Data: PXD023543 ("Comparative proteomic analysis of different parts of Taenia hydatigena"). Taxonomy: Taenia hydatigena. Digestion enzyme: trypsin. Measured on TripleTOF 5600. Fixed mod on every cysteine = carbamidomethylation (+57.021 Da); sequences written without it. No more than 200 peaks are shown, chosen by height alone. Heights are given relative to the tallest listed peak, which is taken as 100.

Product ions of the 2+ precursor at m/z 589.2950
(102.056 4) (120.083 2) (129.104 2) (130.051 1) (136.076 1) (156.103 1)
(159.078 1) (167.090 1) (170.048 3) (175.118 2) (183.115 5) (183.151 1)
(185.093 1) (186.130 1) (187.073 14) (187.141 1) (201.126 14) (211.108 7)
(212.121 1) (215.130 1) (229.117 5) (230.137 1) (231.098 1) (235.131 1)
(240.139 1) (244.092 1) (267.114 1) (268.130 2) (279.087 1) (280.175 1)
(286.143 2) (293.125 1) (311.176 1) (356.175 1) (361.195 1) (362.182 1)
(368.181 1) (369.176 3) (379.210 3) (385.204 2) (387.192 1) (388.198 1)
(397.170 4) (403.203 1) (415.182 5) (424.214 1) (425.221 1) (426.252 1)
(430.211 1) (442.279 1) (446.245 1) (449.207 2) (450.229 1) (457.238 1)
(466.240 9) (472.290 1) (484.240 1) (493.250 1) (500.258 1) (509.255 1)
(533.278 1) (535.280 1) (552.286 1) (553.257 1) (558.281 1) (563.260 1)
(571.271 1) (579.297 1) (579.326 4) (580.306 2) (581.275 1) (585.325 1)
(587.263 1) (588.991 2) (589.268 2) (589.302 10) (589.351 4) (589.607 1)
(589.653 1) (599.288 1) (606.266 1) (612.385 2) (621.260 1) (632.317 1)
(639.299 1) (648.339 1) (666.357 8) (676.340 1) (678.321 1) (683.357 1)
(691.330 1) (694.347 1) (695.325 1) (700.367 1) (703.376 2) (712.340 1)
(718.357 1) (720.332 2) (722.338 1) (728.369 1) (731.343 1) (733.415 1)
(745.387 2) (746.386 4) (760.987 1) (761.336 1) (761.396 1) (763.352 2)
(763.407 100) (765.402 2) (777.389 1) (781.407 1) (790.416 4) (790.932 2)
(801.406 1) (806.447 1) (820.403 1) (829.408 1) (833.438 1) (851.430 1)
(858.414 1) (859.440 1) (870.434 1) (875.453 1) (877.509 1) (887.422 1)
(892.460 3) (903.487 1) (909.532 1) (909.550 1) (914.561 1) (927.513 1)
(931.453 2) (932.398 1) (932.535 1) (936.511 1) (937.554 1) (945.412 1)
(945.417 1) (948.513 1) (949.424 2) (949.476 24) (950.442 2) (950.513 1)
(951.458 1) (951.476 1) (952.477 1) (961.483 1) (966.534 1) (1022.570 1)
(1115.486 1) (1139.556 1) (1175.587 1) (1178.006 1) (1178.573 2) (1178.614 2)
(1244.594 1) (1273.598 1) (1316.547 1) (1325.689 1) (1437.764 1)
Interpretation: EVGEPSISGFR
Certainty: almost certain, 99%
Lower-ranked matches: none
Modified residues: none
Molecular formula: C51H80N14O18
Calculated monoisotopic mass: 1176.5775 Da
Bonds covered: 8 of 10
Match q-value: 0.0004
Measured neutral mass: 1176.575 Da
Residues the ladder does not order: E1-V2, G9-F10
Assignments: 763.407 = y7; 949.476 = y9; 201.126 = a2; 187.073 = internal GE; 589.302 = internal PSISGF; 466.240 = y4; 666.357 = y6; 211.108 = b2-H2O; 229.117 = b2; 415.182 = b4; 579.326 = y5; 746.386 = y7-NH3; 397.170 = b4-H2O; 102.056 = a1; 379.210 = y3; 892.460 = y8; 175.118 = y1; 745.387 = y7-H2O; 286.143 = b3; 449.207 = y4-NH3; 120.083 = F immonium; 931.453 = y9-H2O; 268.130 = b3-H2O; 694.347 = b7-H2O; 185.093 = internal PS; 362.182 = y3-NH3; 159.078 = internal GE-CO; 648.339 = y6-H2O; 361.195 = y3-H2O; 712.340 = b7